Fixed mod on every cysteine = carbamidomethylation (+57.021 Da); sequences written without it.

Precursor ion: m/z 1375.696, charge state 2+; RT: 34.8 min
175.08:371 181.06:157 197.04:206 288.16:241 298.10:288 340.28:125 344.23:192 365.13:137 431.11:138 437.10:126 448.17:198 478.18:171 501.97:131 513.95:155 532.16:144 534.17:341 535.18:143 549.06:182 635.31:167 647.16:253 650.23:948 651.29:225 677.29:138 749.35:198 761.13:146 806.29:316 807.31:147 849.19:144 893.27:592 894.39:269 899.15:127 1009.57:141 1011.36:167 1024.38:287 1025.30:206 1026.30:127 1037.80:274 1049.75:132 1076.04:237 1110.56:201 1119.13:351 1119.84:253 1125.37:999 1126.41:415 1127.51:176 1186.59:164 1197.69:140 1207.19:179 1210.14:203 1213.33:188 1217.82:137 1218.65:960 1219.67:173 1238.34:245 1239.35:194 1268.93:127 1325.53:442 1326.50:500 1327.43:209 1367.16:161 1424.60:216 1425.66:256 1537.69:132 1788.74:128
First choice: LTTPTYGDLNHLVSLTMSGVTTCLR
Probability correct: 0.99
Not ruled out: n/a
Theoretical neutral mass: 2749.3779 Da; Matched intensity: 63%; Cleavages seen: 17 of 24; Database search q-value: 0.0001; Observed mass: 2749.377 Da
Fragment annotation: 175.08 [y_1], 197.04 [b_2-H2O], 288.16 [y_2 or a_3], 298.10 [b_3-H2O], 431.11 [y_3-NH3], 448.17 [y_3], 513.95 [b_5], 532.16 [y_4-NH3], 549.06 [y_4], 650.23 [y_5], 651.29 [y_5 M+1], 677.29 [b_6], 749.35 [y_6], 806.29 [y_7], 807.31 [y_7 M+1], 849.19 [b_8], 893.27 [y_8], 894.39 [y_8 M+1], 1024.38 [y_9], 1025.30 [y_9 M+1], 1037.80 [y_19++], 1119.13 [y_20++], 1125.37 [y_10], 1126.41 [y_10 M+1], 1213.33 [b_11], 1238.34 [y_11], 1239.35 [y_11 M+1], 1325.53 [y_12], 1326.50 [b_12], 1327.43 [b_12 M+1], 1424.60 [y_13], 1425.66 [b_13], 1537.69 [y_14], 1788.74 [y_16]

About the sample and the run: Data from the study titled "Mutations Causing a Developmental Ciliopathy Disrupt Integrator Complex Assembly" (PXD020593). The study's record names Drosophila melanogaster and Homo sapiens. Conditions of this sample: strain: S2. Proteins were digested with trypsin. The data come from Orbitrap Fusion. Fragment tolerance: 0.5 m/z.